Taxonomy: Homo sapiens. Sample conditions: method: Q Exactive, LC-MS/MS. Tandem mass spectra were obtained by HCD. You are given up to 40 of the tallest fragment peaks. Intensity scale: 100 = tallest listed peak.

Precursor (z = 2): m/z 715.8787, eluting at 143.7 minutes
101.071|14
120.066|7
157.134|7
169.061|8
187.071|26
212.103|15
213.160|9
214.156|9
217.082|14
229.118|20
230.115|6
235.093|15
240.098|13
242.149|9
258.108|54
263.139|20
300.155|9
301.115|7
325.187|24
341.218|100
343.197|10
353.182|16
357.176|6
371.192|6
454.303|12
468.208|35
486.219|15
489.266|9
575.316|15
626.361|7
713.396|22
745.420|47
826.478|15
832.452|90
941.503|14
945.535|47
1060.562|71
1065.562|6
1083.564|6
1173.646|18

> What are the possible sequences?
EGALDLSGLRAIDT
Certainty: confident
Other possibilities: -

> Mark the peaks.
y(1) 120.066, y(2) 235.093, y(5) 575.316, y(7) 745.420, y(8) 832.452, y(9) 945.535, y(10) 1060.562, y(11) 1173.646, b(2) 187.071, b(3) 258.108, b(4) 371.192, b(5) 486.219, y(2)-H2O 217.082, b(2)-H2O 169.061, b(3)-H2O 240.098, b(4)-H2O 353.182, b(5)-H2O 468.208, b(11)-H2O 1065.562, a(3) 230.115, a(4) 343.197, int. LD 229.118, int. GAL 242.149, int. ALD 300.155, int. GALD 357.176

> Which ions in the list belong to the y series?
y1, y2, y5, y7, y8, y9, y10 and y11.

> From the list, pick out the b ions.
b2, b3, b4 and b5.

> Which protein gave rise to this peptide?
Phosphoenolpyruvate carboxykinase [GTP], mitochondrial (PCK2, Q16822), residues 579 to 592.